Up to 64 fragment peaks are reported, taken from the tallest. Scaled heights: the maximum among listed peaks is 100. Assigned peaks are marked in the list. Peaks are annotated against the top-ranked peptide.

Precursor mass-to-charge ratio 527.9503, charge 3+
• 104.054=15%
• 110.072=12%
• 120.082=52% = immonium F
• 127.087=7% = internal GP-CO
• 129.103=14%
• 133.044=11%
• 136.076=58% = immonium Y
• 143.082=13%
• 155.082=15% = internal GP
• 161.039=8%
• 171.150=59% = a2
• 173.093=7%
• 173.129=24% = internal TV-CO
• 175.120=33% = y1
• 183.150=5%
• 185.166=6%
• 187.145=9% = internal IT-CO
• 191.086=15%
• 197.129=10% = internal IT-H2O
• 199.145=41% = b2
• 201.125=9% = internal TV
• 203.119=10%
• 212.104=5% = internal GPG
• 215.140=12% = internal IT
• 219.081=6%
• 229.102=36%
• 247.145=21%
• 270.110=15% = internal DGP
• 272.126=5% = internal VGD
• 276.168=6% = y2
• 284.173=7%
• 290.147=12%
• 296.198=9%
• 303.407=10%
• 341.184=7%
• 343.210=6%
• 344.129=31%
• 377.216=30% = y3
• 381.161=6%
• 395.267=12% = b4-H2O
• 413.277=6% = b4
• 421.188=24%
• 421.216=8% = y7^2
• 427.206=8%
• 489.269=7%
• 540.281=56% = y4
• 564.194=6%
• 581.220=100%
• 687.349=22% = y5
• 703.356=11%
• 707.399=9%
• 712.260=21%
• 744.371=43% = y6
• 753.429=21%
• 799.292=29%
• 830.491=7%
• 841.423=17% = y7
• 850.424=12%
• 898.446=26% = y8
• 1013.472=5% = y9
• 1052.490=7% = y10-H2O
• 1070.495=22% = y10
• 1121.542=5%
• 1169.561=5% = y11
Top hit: VVITVGDGPGFYTTR (confident, 99%)
Modifications: none | Molecular formula: C72H112N18O22 | Calculated mass: 1580.8199 Da | Precursor error: +5.8 ppm | Bonds covered: 12 of 14 | Protein: Trifunctional enzyme subunit alpha, mitochondrial (Mtpalpha, Q9V397) | Residues: 547-561 | Protein's organism: Drosophila melanogaster | Stretches of unproven order: I3-T4

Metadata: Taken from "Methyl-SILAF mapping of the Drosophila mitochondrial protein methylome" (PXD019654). Material from Drosophila melanogaster was analysed. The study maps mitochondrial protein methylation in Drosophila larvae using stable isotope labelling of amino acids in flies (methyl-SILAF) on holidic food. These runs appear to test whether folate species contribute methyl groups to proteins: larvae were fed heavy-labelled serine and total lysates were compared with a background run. The enzyme used for digestion was trypsin. Which fragmentation method? HCD.